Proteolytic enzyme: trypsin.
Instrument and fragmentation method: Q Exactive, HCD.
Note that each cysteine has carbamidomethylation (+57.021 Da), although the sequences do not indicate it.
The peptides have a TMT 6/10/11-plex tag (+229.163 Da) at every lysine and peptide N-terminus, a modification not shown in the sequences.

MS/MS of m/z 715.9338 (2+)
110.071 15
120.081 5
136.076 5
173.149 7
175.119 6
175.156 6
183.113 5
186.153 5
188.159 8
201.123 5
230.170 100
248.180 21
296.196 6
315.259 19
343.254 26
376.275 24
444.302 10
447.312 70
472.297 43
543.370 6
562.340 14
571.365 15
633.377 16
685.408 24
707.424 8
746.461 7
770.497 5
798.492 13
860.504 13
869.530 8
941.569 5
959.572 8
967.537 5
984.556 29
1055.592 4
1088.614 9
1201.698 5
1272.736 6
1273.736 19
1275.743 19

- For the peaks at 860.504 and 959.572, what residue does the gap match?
  The residue mass of valine (V) is 99.068, which matches the gap of 99.068.

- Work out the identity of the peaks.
  m/z 376.275: y1 +K
m/z 447.312: y2 +A
m/z 562.340: y3 +D
m/z 633.377: y4 +A
m/z 746.461: y5 +L
m/z 860.504: y6 +N
m/z 959.572: y7 +V
m/z 1088.614: y8 +E
m/z 343.254: b1 +L
m/z 472.297: b2 +E
m/z 571.365: b3 +V
m/z 685.408: b4 +N
m/z 798.492: b5 +L
m/z 869.530: b6 +A
m/z 984.556: b7 +D
m/z 1055.592: b8 +A
m/z 941.569: y7-H2O
m/z 967.537: b7-NH3
m/z 315.259: a1
m/z 444.302: a2
m/z 543.370: a3
m/z 770.497: a5
m/z 707.424: precursor-NH3^2
m/z 230.170: intact tag

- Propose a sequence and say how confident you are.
  LEVNLADAK (prob. 0.99)